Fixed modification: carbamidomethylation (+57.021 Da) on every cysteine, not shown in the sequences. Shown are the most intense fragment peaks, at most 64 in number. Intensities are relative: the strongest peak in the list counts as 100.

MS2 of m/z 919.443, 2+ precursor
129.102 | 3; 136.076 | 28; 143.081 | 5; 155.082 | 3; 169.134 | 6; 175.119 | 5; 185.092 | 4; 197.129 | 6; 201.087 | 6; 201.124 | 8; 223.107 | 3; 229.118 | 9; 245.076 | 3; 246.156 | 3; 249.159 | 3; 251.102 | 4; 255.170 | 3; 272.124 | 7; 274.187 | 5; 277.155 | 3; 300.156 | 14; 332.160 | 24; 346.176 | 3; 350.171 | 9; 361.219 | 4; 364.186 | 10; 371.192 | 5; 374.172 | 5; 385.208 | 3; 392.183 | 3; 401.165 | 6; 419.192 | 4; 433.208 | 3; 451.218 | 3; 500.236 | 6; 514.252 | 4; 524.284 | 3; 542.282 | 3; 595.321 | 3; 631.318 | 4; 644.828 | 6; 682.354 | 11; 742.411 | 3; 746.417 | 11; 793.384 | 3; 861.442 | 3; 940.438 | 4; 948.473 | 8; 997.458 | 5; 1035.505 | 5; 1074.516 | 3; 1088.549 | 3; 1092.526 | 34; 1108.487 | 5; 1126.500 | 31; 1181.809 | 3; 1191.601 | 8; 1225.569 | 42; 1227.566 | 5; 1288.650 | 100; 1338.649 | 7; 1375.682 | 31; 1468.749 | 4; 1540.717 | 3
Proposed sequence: VEAAEIVEGED[Methyl]SAYSVR [60%] or VEAAEIVEGE[Methyl]DSAYSVR [30%]
From protein: Filamin-C (FLNC, Q14315); Observed mass: 1836.871 Da
Labelled peaks (best match): 175.119 = y1, 274.187 = y2, 361.219 = y3, 524.284 = y4, 595.321 = y5, 682.354 = y6, 940.438 = y8, 997.458 = y9, 1126.500 = y10, 1225.569 = y11, 1338.649 = y12, 229.118 = b2, 300.156 = b3, 371.192 = b4, 500.236 = b5, 793.384 = y7-H2O, 1108.487 = y10-H2O, 201.124 = a2, 272.124 = internal-EAA, 332.160 = internal-YSV-H2O, 350.171 = internal-YSV, 385.208 = internal-AAEI, 401.165 = internal-EAAE, 136.076 = Imm-Y

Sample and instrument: Species listed for the study: Homo sapiens and Mus musculus. Conditions of this sample: strain: C2 myotubes; material: myotube lysate pull-down eluate (gel band). Protease: trypsin. Mass spectrometer used: Q Exactive. Processing: isotope clusters collapsed and converted to charge 1; other peaks left as measured.